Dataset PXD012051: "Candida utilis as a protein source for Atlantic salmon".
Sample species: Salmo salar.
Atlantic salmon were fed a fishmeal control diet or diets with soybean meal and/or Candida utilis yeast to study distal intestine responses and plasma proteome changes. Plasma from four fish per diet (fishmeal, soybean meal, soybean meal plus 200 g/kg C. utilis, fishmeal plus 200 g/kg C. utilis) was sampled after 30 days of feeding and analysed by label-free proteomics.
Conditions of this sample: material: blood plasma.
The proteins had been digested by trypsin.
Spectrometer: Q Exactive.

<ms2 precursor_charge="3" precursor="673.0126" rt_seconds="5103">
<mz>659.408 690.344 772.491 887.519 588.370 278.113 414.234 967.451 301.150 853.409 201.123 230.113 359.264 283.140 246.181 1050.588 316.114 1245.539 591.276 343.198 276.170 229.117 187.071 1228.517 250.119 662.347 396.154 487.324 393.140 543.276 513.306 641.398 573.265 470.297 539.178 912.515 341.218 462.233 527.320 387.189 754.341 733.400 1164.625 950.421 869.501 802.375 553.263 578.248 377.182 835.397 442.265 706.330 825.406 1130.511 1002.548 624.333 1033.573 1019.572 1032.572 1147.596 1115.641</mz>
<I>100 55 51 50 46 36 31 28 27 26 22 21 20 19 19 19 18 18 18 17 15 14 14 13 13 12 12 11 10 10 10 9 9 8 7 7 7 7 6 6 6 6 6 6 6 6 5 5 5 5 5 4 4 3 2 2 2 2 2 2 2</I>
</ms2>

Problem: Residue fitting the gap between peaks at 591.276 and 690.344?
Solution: Spacing 99.068 -> valine (V), residue mass 99.068.

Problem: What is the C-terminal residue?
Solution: Lysine [K].

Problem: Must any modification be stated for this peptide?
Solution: No, there is none to report.

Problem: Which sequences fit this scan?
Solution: FKGEEVYNYDIATQLVK, probability 0.99

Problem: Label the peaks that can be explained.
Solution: {"internal-GE": 187.071, "internal-EV-CO": 201.123, "internal-EV": 229.117, "internal-TQ": 230.113, "y2": 246.181, "internal-YN-CO": 250.119, "b2": 276.170, "internal-YN": 278.113, "internal-ATQ-H2O": 283.140, "internal-ATQ": 301.150, "internal-GEE": 316.114, "internal-QLV": 341.218, "internal-TQL": 343.198, "y3": 359.264, "internal-VYN": 377.182, "internal-NYD": 393.140, "internal-IATQ": 414.234, "internal-TQLV": 442.265, "b4": 462.233, "y4-NH3": 470.297, "y4": 487.324, "b5-H2O": 573.265, "y5": 588.370, "b5": 591.276, "y6-H2O": 641.398, "y6": 659.408, "a6": 662.347, "b6": 690.344, "b12-H2O++": 706.330, "y7": 772.491, "b7-H2O": 835.397, "b7": 853.409, "y8-H2O": 869.501, "y8": 887.519, "b8-NH3": 950.421, "b8": 967.451, "y9-H2O": 1032.572, "y9-H2O isotope": 1033.573, "y9": 1050.588, "b9": 1130.511, "y10-NH3": 1147.596, "y10": 1164.625, "b10-NH3": 1228.517, "b10": 1245.539}

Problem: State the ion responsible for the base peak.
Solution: The ion y6 gives the peak at m/z 659.408; it corresponds to the last 6 residues (ATQLVK), charge 1+.

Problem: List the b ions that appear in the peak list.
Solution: b2, b4, b5, b6, b7, b8, b9 and b10.

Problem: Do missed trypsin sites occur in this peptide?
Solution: Yes, 1: after K2.

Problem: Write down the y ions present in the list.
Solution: y2, y3, y4, y5, y6, y7, y8, y9 and y10.